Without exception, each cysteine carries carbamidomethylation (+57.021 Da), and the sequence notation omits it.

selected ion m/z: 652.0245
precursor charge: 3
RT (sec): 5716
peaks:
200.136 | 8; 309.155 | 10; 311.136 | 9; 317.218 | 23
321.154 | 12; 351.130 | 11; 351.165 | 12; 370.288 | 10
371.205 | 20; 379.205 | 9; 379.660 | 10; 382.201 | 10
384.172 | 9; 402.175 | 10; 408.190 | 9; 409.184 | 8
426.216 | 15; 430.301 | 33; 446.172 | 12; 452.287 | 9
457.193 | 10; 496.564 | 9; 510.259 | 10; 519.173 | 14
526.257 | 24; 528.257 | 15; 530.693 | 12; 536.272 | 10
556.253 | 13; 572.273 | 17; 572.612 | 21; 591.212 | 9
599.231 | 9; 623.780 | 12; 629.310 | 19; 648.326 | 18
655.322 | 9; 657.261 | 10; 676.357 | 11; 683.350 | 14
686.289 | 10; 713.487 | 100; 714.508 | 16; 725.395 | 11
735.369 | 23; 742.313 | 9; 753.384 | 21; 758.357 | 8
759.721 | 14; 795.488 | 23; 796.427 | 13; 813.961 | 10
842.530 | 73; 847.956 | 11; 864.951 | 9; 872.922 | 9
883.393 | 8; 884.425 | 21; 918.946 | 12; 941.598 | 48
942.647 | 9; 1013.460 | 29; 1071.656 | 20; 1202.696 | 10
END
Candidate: NITPQQAMEVEGLLLGLK
Estimated probability: 90%
Monoisotopic mass: 1953.0605 Da; Precursor mass error: -4.5 ppm; Matched intensity: 39%; Bonds covered: 7 of 17; Observed mass: 1953.052 Da; Order not fixed by the main ion series: N1-A7, G12-L14, G16-K18
Ion assignments:
- y3, 317.218
- y4, 430.301
- y7, 713.487
- y8, 842.530
- y9, 941.598
- b7, 753.384
- b8, 884.425
- b9, 1013.460
- b7-H2O, 735.369
- a2, 200.136
- a7, 725.395
- PQQAM internal, 556.253

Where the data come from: Protease: trypsin. Run on timsTOF Pro.